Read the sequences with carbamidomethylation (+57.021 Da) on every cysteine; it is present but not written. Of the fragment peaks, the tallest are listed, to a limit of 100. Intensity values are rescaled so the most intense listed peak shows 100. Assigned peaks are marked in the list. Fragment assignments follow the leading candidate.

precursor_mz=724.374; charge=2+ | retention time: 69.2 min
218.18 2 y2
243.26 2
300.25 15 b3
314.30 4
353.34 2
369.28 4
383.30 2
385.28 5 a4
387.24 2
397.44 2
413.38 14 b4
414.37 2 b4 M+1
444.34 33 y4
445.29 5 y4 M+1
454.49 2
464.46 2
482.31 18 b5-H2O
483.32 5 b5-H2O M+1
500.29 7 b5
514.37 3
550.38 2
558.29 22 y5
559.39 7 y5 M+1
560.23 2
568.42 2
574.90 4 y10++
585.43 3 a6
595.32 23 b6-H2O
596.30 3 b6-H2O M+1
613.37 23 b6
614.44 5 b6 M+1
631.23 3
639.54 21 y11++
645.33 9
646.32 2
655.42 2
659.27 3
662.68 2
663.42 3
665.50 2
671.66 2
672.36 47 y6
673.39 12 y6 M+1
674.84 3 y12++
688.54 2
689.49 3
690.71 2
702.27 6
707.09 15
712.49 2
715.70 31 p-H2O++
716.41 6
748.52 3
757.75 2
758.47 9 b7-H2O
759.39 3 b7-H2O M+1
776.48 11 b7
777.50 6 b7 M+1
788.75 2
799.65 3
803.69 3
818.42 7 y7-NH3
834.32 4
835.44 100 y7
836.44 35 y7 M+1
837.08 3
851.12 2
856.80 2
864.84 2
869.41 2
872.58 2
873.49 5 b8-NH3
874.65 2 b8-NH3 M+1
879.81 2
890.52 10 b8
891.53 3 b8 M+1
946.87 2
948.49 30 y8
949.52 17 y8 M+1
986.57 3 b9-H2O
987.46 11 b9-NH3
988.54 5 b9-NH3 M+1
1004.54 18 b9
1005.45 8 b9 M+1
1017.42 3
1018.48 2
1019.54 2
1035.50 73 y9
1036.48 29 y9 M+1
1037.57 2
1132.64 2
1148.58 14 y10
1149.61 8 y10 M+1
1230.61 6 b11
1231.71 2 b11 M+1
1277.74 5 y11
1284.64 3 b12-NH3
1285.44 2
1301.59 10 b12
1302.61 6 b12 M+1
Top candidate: VAEISLYNNPEAK
Confidence: 99%
Mods: none; Elemental formula: C64H102N16O22; Matched intensity: 84%; Backbone bonds with an ion: 11 of 12; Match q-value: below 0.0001; Residues the ladder does not order: P10-E11

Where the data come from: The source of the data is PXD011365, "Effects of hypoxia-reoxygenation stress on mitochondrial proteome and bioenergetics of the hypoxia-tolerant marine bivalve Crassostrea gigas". Sample: Magallana gigas. Recorded for this sample: material: gill mitochondria; extract: phosphoprotein-enriched mitochondrial proteins. Digested with trypsin. The experiment used CID for fragmentation. MS2 resolution: low (0.5 m/z tolerance).